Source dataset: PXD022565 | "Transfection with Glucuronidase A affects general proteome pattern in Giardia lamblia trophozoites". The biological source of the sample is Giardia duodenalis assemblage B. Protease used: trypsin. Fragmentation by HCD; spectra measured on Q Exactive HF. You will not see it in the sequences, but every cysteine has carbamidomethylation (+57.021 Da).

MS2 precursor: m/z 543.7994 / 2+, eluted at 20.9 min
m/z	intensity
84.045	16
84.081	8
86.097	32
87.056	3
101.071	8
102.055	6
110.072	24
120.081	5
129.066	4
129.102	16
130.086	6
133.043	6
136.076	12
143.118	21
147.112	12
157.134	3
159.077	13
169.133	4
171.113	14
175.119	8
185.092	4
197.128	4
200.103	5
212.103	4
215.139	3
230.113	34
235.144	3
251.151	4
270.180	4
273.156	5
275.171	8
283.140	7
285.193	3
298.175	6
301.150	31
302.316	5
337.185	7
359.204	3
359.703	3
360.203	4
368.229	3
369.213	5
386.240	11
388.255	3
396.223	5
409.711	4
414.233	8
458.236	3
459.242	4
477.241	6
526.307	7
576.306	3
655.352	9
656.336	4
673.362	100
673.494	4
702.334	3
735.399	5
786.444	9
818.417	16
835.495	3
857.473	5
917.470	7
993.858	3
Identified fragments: 86.10 imm. L/I | 101.07 internal-GA-CO | 129.07 internal-GA | 159.08 b2 | 169.13 internal-PV-CO | 175.12 y1 | 197.13 internal-PV | 200.10 internal-GAA | 212.10 b3-H2O | 230.11 b3 | 273.16 a4 | 283.14 b4-H2O | 298.18 internal-PVT | 301.15 b4 | 337.19 y7++ | 386.24 a5 | 396.22 b5-H2O | 414.23 b5 | 477.24 y5 | 576.31 y6 | 655.35 y7-H2O | 656.34 y7-NH3 | 673.36 y7 | 786.44 y8
ID: TGAALPVTGSGR (prob. 99%)
PTMs: none
Molecular formula: C45H79N15O16
Error: +1.2 ppm
Intensity explained: 55%
Backbone bonds with an ion: 7 of 11
Protein match: Uncharacterized protein (QR46_2324, A0A132NUF4)
Protein positions: 197-208
Measured neutral mass: 1085.584 Da